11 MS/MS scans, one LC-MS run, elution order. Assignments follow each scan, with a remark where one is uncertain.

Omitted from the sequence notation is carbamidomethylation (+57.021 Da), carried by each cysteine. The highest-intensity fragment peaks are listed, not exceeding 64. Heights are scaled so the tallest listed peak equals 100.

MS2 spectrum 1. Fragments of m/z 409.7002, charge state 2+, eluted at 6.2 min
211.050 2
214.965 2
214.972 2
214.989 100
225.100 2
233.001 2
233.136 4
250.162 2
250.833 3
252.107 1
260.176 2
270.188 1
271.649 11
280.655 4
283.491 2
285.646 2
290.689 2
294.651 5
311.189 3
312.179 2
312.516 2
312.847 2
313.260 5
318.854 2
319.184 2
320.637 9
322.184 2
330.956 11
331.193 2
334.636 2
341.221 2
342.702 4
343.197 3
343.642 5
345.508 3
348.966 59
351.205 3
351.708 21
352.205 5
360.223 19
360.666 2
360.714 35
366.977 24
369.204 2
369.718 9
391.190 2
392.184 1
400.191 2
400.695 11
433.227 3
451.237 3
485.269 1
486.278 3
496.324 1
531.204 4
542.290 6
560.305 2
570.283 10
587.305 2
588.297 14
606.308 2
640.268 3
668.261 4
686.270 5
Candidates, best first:
1) SR(+6.02)S(+79.97)GGHK(+4.03): 0.50
Measured neutral mass: 817.386 Da
Fragment annotation: 250.162 = b2, 531.204 = b5, 668.261 = b6, 334.636 = b6²⁺, 270.188 = y2-H2O, 233.136 = b2-NH3, 319.184 = b3-H3PO4, 433.227 = b5-H3PO4, 570.283 = b6-H3PO4, 285.646 = b6-H3PO4²⁺, 640.268 = a6, 360.714 = p-H3PO4²⁺, 400.695 = p-H2O²⁺

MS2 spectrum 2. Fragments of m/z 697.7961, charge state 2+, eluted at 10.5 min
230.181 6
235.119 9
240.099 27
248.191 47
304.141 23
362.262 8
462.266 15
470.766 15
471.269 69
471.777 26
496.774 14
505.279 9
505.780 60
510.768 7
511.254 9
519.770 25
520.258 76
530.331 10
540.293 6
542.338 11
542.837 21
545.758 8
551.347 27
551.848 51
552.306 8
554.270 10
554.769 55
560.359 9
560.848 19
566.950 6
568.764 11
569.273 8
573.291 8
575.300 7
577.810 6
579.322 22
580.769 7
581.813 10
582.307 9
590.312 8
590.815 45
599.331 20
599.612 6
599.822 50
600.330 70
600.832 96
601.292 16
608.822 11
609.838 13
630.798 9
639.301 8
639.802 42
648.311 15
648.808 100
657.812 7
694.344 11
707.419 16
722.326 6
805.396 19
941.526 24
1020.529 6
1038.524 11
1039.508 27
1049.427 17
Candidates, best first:
1) TSS(+79.97)PHK(+4.03)EES(+79.97)PK(+4.03): 0.60
Measured neutral mass: 1393.578 Da
Fragment annotation: 248.191 = y2, 805.396 = y6, 1039.508 = y8, 520.258 = y8²⁺, 722.326 = b6, 230.181 = y2-H2O, 575.300 = y5-H3PO4, 707.419 = y6-H3PO4, 941.526 = y8-H3PO4, 471.269 = y8-H3PO4²⁺, 511.254 = y8-H2O²⁺, 554.769 = y9-H3PO4²⁺, 1049.427 = b9-H3PO4, 648.808 = p-H3PO4²⁺

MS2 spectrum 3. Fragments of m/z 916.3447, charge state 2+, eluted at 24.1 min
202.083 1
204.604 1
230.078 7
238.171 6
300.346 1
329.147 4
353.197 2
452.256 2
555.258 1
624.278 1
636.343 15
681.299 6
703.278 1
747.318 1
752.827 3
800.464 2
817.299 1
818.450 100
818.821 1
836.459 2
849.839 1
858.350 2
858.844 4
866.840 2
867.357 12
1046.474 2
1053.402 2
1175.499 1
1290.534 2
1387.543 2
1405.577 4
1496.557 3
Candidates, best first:
1) NDVDDEEVHGS(+79.97)SDDSK(+4.03): 0.95
2) NDVDDEEVHGSS(+79.97)DDSK(+4.03): 0.05
Elemental formula: C67H99[2H]4N20O38P | Calculated monoisotopic mass: 1830.6731 Da | Matched intensity: 28% | Measured neutral mass: 1830.675 Da
Fragment annotation, taking the likeliest candidate: 238.171 = y2, 353.197 = y3, 555.258 = y5, 230.078 = b2, 329.147 = b3, 624.278 = y6-H3PO4, 681.299 = y7-H3PO4, 1046.474 = y10-H3PO4, 1290.534 = y12-H3PO4, 1405.577 = y13-H3PO4, 752.827 = y14-H3PO4²⁺, 1496.557 = b14-H3PO4, 202.083 = a2, 867.357 = p-H3PO4²⁺

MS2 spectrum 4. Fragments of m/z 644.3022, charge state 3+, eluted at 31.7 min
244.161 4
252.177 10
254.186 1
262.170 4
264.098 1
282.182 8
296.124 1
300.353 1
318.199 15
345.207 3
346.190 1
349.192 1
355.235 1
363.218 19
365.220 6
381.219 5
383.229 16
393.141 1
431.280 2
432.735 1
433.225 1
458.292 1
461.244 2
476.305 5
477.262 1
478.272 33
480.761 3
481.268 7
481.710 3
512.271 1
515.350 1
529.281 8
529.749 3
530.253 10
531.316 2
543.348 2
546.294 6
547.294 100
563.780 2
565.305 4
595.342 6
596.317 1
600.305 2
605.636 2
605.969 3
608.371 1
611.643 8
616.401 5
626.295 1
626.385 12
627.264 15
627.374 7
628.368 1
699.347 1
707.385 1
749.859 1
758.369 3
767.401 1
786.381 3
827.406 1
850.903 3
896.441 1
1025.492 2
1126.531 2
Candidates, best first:
1) K(+4.03)ESSSALTESS(+79.97)GHLDHR(+6.02): 0.55
2) K(+4.03)ESSSALTES(+79.97)SGHLDHR(+6.02): 0.35
3) K(+4.03)ESSSALT(+79.97)ESSGHLDHR(+6.02): 0.05
Measured neutral mass: 1929.885 Da
Fragment annotation, taking the likeliest candidate: 318.199 = y2, 433.225 = y3, 262.170 = b2, 707.385 = b7, 529.281 = y4-NH3, 896.441 = y8-H3PO4, 1025.492 = y9-H3PO4, 1126.531 = y10-H3PO4, 563.780 = y10-H3PO4²⁺, 699.347 = y13-H3PO4²⁺, 786.381 = y15-H3PO4²⁺, 850.903 = y16-H3PO4²⁺, 244.161 = b2-H2O, 758.369 = b15-H3PO4²⁺, 611.643 = p-H3PO4³⁺

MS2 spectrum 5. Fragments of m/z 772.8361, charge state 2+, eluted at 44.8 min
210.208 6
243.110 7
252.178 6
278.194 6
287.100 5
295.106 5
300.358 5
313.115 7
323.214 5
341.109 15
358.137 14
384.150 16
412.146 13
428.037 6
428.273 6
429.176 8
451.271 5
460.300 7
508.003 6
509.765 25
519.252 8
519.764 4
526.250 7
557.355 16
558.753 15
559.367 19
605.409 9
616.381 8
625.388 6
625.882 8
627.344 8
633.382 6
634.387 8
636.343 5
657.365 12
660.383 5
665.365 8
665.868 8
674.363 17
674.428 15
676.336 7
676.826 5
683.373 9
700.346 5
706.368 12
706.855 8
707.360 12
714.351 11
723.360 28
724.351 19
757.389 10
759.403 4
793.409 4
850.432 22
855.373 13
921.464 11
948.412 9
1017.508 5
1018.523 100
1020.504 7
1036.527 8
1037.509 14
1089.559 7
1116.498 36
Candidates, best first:
1) AGNDAPAGCLS(+79.97)QAAR(+6.02): 0.99
Elemental formula: C51[13C]6H96N21O25PS | Calculated monoisotopic mass: 1543.6546 Da | Matched intensity: 43% | Measured neutral mass: 1543.658 Da
Fragment annotation: 252.178 = y2, 323.214 = y3, 451.271 = y4, 948.412 = y8, 1116.498 = y10, 558.753 = y10²⁺, 243.110 = b3, 358.137 = b4, 429.176 = b5, 633.382 = y6-H3PO4, 793.409 = y7-H3PO4, 850.432 = y8-H3PO4, 921.464 = y9-H3PO4, 1018.523 = y10-H3PO4, 509.765 = y10-H3PO4²⁺, 1089.559 = y11-H3PO4, 341.109 = b4-NH3, 412.146 = b5-NH3, 287.100 = internal GND

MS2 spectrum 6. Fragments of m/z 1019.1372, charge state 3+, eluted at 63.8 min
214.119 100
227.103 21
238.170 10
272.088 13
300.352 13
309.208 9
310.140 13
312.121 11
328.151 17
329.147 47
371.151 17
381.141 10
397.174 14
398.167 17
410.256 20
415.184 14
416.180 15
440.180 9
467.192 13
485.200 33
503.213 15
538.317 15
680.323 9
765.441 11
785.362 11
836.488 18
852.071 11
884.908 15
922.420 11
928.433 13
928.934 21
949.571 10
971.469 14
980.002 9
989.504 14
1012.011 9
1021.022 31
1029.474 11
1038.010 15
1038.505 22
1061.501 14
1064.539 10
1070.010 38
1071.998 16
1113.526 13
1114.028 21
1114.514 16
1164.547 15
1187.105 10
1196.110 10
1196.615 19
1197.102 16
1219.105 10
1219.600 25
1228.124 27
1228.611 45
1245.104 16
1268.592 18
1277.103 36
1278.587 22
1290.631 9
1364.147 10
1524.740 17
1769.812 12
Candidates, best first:
1) NVDSSPETSPSVSPM(+15.99)PHSSS(+79.97)IANLQTASK(+4.03): 0.35
2) NVDSSPETSPSVSPM(+15.99)PHSS(+79.97)SIANLQTASK(+4.03): 0.35
3) NVDSSPETSPSVSPM(+15.99)PHS(+79.97)SSIANLQTASK(+4.03): 0.30
Measured neutral mass: 3054.390 Da
Fragment annotation, taking the likeliest candidate: 238.170 = y2, 309.208 = y3, 410.256 = y4, 538.317 = y5, 765.441 = y7, 836.488 = y8, 949.571 = y9, 1290.631 = y12, 1524.740 = y14, 884.908 = y16²⁺, 928.433 = y17²⁺, 1070.010 = y20²⁺, 1113.526 = y21²⁺, 1277.103 = y24²⁺, 1364.147 = y26²⁺, 214.119 = b2, 329.147 = b3, 416.180 = b4, 503.213 = b5, 1021.022 = y20-H3PO4²⁺, 1038.010 = y20-CH4SO²⁺, 1061.501 = y20-NH3²⁺, 1064.539 = y21-H3PO4²⁺, 1228.124 = y24-H3PO4²⁺, 1245.104 = y24-CH4SO²⁺, 1268.592 = y24-NH3²⁺, 312.121 = b3-NH3, 398.167 = b4-H2O, 485.200 = b5-H2O, 227.103 = internal PE, 310.140 = internal PET-H2O, 328.151 = internal PET, 415.184 = internal SPET, 928.934 = y17²⁺ M+1, 1038.505 = y20-CH4SO²⁺ M+1, 1114.028 = y21²⁺ M+1

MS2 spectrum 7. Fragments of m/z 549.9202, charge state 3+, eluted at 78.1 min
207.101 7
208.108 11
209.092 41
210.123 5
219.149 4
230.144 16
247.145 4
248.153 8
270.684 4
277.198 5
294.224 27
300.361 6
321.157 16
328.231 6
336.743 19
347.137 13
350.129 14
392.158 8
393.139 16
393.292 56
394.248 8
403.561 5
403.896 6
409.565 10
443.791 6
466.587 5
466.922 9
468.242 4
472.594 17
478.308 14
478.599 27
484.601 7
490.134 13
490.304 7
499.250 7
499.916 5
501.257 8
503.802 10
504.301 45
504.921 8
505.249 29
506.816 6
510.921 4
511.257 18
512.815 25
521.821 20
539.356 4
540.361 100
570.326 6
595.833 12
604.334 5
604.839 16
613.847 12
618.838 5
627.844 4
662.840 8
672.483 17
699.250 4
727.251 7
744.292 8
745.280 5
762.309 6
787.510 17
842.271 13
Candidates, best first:
1) QPS(+79.97)DSS(+79.97)VDK(+4.03)FVLR(+6.02): 0.80
2) QPS(+79.97)DS(+79.97)SVDK(+4.03)FVLR(+6.02): 0.15
Measured neutral mass: 1646.739 Da
Fragment annotation, taking the likeliest candidate: 294.224 = y2, 393.292 = y3, 540.361 = y4, 270.684 = y4²⁺, 672.483 = y5, 336.743 = y5²⁺, 787.510 = y6, 443.791 = y7²⁺, 277.198 = y2-NH3, 328.231 = y5-NH3²⁺, 478.308 = y8-H3PO4²⁺, 521.821 = y9-H3PO4²⁺, 208.108 = b2-H2O, 209.092 = b2-NH3, 490.134 = b4-H2O, 219.149 = internal FV-CO, 247.145 = internal FV, 248.153 = internal DK(+4.03)

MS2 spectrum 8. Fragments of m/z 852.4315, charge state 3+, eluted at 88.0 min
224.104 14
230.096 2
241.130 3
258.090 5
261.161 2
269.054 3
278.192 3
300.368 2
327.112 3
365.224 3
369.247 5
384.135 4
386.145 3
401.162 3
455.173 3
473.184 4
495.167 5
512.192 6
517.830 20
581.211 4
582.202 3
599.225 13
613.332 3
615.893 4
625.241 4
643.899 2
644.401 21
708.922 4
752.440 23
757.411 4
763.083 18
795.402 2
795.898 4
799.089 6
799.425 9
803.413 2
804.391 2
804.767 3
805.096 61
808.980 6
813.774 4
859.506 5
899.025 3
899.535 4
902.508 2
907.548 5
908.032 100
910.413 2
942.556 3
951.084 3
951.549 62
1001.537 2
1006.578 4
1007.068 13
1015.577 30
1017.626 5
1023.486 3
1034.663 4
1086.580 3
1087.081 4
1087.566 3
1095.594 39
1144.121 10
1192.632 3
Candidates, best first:
1) TS(+79.97)PCQSPTISEGPVPSLPIR(+6.02)PSR(+6.02): 0.75
2) T(+79.97)SPCQSPTISEGPVPSLPIR(+6.02)PSR(+6.02): 0.20
Measured neutral mass: 2554.273 Da
Fragment annotation, taking the likeliest candidate: 365.224 = y3, 369.247 = y6²⁺, 1034.663 = y9, 517.830 = y9²⁺, 615.893 = y11²⁺, 644.401 = y12²⁺, 708.922 = y13²⁺, 752.440 = y14²⁺, 808.980 = y15²⁺, 859.506 = y16²⁺, 908.032 = y17²⁺, 951.549 = y18²⁺, 1015.577 = y19²⁺, 1095.594 = y20²⁺, 1144.121 = y21²⁺, 763.083 = y21³⁺, 269.054 = b2, 1017.626 = y9-NH3, 899.025 = y17-H2O²⁺, 1006.578 = y19-H2O²⁺, 1007.068 = y19-NH3²⁺, 1086.580 = y20-H2O²⁺, 1087.081 = y20-NH3²⁺, 230.096 = internal PC-CO, 258.090 = internal PC, 473.184 = internal PCQS, 899.535 = y17-H2O²⁺ M+1

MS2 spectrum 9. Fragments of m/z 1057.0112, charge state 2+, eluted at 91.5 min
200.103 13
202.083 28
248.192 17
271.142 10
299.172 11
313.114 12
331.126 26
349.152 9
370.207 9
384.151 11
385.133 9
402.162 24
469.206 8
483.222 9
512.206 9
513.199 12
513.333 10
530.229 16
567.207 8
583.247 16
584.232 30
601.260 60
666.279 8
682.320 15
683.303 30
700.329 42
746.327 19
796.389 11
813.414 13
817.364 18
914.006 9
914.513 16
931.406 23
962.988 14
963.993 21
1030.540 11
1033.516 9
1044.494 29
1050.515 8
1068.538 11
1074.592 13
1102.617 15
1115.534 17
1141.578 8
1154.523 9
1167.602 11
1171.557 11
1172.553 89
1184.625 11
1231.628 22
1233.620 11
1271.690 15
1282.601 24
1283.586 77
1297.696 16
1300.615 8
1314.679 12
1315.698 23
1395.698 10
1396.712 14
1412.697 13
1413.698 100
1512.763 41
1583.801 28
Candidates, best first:
1) NSEAQAVIQGALNASETT(+79.97)PK(+4.03): 0.80
2) NSEAQAVIQGALNASET(+79.97)TPK(+4.03): 0.15
Measured neutral mass: 2112.008 Da
Fragment annotation, taking the likeliest candidate: 248.192 = y2, 746.327 = y6, 817.364 = y7, 931.406 = y8, 1044.494 = y9, 1115.534 = y10, 1172.553 = y11, 1300.615 = y12, 1413.698 = y13, 1512.763 = y14, 1583.801 = y15, 202.083 = b2, 331.126 = b3, 402.162 = b4, 601.260 = b6, 700.329 = b7, 813.414 = b8, 1282.601 = y12-H2O, 1283.586 = y12-NH3, 1395.698 = y13-H2O, 313.114 = b3-H2O, 384.151 = b4-H2O, 385.133 = b4-NH3, 512.206 = b5-H2O, 513.199 = b5-NH3, 583.247 = b6-H2O, 584.232 = b6-NH3, 682.320 = b7-H2O, 683.303 = b7-NH3, 796.389 = b8-NH3, 200.103 = internal AQ, 271.142 = internal AQA, 299.172 = internal QAV, 370.207 = internal AQAV, 1396.712 = y13-H2O M+1

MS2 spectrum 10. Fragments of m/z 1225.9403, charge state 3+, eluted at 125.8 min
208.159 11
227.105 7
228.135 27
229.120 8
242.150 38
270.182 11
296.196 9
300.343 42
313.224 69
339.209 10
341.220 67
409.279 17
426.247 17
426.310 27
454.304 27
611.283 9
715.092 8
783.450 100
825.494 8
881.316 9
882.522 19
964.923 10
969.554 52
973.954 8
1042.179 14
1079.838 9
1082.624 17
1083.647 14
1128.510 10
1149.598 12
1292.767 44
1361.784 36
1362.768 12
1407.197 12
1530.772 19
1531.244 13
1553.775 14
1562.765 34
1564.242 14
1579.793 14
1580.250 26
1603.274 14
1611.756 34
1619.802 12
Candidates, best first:
1) LAGVLPTDFFSDDSM(+15.99)TQENK(+4.03)S(+79.97)PLLSVPFLSSAR(+6.02): 0.80
Measured neutral mass: 3674.799 Da
Fragment annotation: 339.209 = y3, 426.247 = y4, 783.450 = y7, 882.522 = y8, 969.554 = y9, 1082.624 = y10, 1292.767 = y12, 1149.598 = y20²⁺, 1611.756 = y28²⁺, 242.150 = b3, 341.220 = b4, 454.304 = b5, 1361.784 = y13-H3PO4, 1562.765 = y28-H3PO4²⁺, 313.224 = a4, 426.310 = a5, 228.135 = internal AGV, 270.182 = internal GVL

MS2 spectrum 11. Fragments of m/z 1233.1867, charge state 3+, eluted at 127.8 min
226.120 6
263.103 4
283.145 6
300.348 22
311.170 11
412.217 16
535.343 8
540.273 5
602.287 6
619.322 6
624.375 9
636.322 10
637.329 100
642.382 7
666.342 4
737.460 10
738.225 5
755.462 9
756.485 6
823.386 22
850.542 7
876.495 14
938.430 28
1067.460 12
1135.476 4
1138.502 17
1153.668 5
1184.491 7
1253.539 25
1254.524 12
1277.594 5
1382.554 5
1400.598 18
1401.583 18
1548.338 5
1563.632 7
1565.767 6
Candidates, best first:
1) GLLGTSLLLDTVES(+79.97)ES(+79.97)DDEYFDAEDGEPQTCK(+4.03): 0.40
2) GLLGTSLLLDT(+79.97)VESES(+79.97)DDEYFDAEDGEPQTCK(+4.03): 0.20
3) GLLGTSLLLDT(+79.97)VES(+79.97)ESDDEYFDAEDGEPQTCK(+4.03): 0.20
Measured neutral mass: 3696.538 Da
Fragment annotation, taking the likeliest candidate: 311.170 = y2, 412.217 = y3, 540.273 = y4, 637.329 = y5, 823.386 = y7, 938.430 = y8, 1067.460 = y9, 1138.502 = y10, 1253.539 = y11, 1400.598 = y12, 1563.632 = y13, 642.382 = b7, 755.462 = b8, 619.322 = y5-H2O, 624.375 = b7-H2O, 737.460 = b8-H2O, 850.542 = b9-H2O, 226.120 = internal PQ, 263.103 = internal FD

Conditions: This one is from Homo sapiens. Sample details: strain: Jurkat (CD22BBz CAR clone) co-incubated with NALM6; material: cells; time: 15 min co-incubation; extract: phosphopeptides (TiO2 and Fe-NTA enrichment); fraction: high pH fraction 11. Digestion: trypsin. The instrument in this experiment was Q Exactive HF-X; ions were fragmented by HCD.